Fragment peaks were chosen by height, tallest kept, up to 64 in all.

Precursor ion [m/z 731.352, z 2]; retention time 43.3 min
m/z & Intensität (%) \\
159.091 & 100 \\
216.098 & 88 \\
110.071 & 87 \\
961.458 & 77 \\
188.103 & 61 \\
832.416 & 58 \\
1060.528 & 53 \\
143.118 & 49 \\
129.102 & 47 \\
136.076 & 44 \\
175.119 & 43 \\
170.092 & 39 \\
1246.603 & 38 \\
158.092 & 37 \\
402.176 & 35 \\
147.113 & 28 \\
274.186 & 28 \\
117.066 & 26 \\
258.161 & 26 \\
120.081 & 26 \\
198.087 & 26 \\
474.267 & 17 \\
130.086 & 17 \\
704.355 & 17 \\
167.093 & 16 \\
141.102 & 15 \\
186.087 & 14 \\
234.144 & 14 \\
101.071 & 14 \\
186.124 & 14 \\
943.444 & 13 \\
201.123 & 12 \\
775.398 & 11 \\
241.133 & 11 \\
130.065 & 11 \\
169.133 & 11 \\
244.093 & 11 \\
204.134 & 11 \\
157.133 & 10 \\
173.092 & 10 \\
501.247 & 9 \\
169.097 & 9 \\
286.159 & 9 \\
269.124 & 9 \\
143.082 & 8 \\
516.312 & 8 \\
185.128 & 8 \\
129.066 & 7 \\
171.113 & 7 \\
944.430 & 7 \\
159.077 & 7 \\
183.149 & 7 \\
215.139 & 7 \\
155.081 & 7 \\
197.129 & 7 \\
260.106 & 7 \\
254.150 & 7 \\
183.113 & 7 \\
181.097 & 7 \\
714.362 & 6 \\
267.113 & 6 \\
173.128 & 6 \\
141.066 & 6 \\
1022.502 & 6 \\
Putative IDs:
1. (cam)-SAWVEGATEAEVR | 70%
2. something else | 30%
Precursor neutral mass: 1460.689 Da
Marked peaks: internal-GA-CO 101.071 | a1 117.066 | internal-GA 129.066 | internal-AT-H2O 155.081 | y1-NH3 158.092 | imm. W 159.091 | internal-AT 173.092 | y1 175.119 | a2 188.103 | b2-H2O 198.087 | b2 216.098 | y2 274.186 | b3 402.176 | y4 474.267 | b4 501.247 | y6 704.355 | y7 775.398 | y8 832.416 | y9-H2O 943.444 | y9-NH3 944.430 | y9 961.458 | y10 1060.528 | y11 1246.603

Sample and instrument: The sample analysed here came from Escherichia coli. Proteolysis: trypsin. For these measurements the instrument was Q Exactive and fragmentation was done by HCD.